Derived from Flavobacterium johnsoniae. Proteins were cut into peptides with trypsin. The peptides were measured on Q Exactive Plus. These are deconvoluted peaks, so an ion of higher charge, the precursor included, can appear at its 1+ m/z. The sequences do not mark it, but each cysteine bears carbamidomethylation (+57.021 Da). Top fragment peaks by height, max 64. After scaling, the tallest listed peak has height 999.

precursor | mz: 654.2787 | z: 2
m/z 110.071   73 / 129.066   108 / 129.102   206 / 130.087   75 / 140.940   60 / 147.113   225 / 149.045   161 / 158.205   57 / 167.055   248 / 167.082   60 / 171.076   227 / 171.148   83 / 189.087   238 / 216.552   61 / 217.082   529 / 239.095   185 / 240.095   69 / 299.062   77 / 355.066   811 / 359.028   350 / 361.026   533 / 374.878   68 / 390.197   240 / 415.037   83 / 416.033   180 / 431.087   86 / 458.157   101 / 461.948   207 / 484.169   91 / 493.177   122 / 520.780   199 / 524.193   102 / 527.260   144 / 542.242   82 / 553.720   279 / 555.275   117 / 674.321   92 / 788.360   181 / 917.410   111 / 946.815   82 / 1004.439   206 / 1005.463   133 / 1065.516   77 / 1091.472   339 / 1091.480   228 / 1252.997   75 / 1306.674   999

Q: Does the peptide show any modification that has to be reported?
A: No modification to report.

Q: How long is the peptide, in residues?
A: Number of residues: 11.

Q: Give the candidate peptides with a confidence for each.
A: TDSSENFHNEK
Reliability: 99%

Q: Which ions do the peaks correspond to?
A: 147.113 y1 | 390.197 y3 | 527.260 y4 | 674.321 y5 | 788.360 y6 | 917.410 y7 | 1004.439 y8 | 1091.472 y9 | 217.082 b2 | 129.102 y1-H2O | 130.087 y1-NH3 | 189.087 a2 | 110.071 imm H

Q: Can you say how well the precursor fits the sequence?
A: Theoretical m/z = 654.2786, thus error = +0.2 ppm.

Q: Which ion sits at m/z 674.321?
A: The peak at m/z 674.321 comes from y5, that is, the last 5 residues (FHNEK), charge 1+.